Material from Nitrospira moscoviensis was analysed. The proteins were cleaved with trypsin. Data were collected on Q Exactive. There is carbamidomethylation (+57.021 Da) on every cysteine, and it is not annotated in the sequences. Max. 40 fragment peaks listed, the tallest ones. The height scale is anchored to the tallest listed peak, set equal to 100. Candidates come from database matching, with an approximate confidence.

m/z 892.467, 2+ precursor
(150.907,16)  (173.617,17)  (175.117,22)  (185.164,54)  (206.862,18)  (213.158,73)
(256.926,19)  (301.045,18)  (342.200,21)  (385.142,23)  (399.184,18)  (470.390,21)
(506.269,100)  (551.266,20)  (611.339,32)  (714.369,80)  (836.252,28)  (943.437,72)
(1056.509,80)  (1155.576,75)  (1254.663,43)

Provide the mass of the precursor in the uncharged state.
1782.919 Da = 2 × (m/z − 1.00728).

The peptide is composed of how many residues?
The peptide has 16 residues.

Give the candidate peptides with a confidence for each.
LVESTVVLNDAHPAYR (firm)

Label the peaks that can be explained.
175.117 y1
506.269 y4
714.369 y6
943.437 y8
1056.509 y9
1155.576 y10
1254.663 y11
213.158 b2
342.200 b3
611.339 b6-H2O
185.164 a2

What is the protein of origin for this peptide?
Uncharacterized protein (NITMOv2_0503, A0A0K2G7W3), residues 509 to 524.

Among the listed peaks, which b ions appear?
b2 and b3.

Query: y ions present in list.
y1, y4, y6, y8, y9, y10 and y11.